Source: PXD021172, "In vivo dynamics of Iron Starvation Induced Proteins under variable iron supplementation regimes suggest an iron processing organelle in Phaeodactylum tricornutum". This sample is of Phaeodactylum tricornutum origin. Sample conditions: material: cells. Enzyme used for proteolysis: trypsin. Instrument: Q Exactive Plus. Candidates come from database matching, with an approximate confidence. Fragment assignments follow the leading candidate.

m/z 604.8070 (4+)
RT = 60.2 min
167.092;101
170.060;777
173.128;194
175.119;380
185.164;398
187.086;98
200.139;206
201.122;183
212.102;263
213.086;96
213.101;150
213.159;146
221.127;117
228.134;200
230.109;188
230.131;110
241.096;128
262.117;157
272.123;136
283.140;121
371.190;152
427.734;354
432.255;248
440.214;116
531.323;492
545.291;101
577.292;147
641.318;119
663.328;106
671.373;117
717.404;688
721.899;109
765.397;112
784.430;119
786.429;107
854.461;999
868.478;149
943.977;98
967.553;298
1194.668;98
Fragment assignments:
  175.119 y1
  432.255 y4
  531.323 y5
  717.404 y6
  854.461 y7
  427.734 y7++
  967.553 y8
  1194.668 y10
  671.373 y11++
  721.899 y12++
  943.977 y16++
  230.131 a2
  173.128 internal VT-CO
  200.139 internal NL-CO
  201.122 internal VT
  228.134 internal NL
  262.117 internal FN
Possible identities:
#1 WAGSKEDAETFNLIHWVGVTR 0.99
PTMs: none; Elemental formula: C110H162N30O32; Precursor mass error: +0.7 ppm; Matched intensity: 56%; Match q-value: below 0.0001; Residues the ladder does not order: W1-K5, E6-E9, N12-L13, G18-T20